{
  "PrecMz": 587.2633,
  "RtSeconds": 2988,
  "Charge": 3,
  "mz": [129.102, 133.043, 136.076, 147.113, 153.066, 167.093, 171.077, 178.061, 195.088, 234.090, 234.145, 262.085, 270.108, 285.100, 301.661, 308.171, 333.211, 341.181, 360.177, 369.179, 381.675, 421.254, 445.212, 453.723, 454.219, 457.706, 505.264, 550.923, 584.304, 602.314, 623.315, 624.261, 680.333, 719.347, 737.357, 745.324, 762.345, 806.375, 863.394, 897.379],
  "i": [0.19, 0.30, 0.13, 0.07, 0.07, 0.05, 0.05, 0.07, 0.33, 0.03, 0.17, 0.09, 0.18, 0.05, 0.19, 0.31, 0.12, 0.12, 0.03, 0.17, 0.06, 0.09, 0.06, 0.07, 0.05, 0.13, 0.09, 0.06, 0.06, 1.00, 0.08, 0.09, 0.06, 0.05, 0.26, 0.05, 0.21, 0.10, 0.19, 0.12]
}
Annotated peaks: y1-H2O at 129.102, Imm-C(cam) at 133.043, y1 at 147.113, a2 at 167.093, b2 at 195.088, C[Carbamidomethyl]T-CO internal at 234.090, y2 at 234.145, C[Carbamidomethyl]T internal at 262.085, PGD internal at 270.108, y6(2+) at 301.661, b3 at 308.171, y3 at 333.211, b8-H2O(2+) at 360.177, b8(2+) at 369.179, y7(2+) at 381.675, b4 at 421.254, y5 at 505.264, y6-H2O at 584.304, y6 at 602.314, b6 at 623.315, b7 at 680.333, b8-H2O at 719.347, b8 at 737.357, y7-NH3 at 745.324, y7 at 762.345, y8 at 863.394, b9 at 897.379
Proposed peptide: GHIISDGGC[Carbamidomethyl]TC[Carbamidomethyl]PGDVSK
Reliability: 99%
Modified residues: carbamidomethylation on C9 and carbamidomethylation on C11
Calculated mass: 1758.7665 Da
Mass error: +0.9 ppm
From protein: GMP reductase (NEMVEDRAFT_v1g227565, A7SWU4)
Protein's organism: Nematostella vectensis
Observed mass: 1758.768 Da

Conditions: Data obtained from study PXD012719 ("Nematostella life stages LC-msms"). Sample: Nematostella vectensis. Digestion of the proteins employed trypsin. Instrument: Q Exactive, HCD.